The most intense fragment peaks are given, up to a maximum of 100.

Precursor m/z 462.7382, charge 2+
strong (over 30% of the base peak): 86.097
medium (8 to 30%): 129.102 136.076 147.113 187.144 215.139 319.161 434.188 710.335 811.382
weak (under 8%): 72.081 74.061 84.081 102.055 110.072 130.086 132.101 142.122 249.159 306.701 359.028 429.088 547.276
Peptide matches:
- ITYIDGDK (0.99)
Calculated mass: 923.4600 Da
Precursor error: +2.0 ppm
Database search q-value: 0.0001
Organism: Pseudomonas putida
Order taken from the database: G6-D7
Peak assignments: imm(T) 74.061, imm(K-NH3) 84.081, imm(L/I) 86.097, y1-H2O 129.102, y1-NH3 130.086, imm(Y) 136.076, y1 147.113, a2 187.144, b2 215.139, y3 319.161, y4 434.188, y5 547.276, y6 710.335, y7 811.382

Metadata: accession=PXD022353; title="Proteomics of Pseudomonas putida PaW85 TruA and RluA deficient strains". The biological source of the sample is Pseudomonas putida KT2440. enzyme=trypsin. The instrument used was LTQ Orbitrap XL.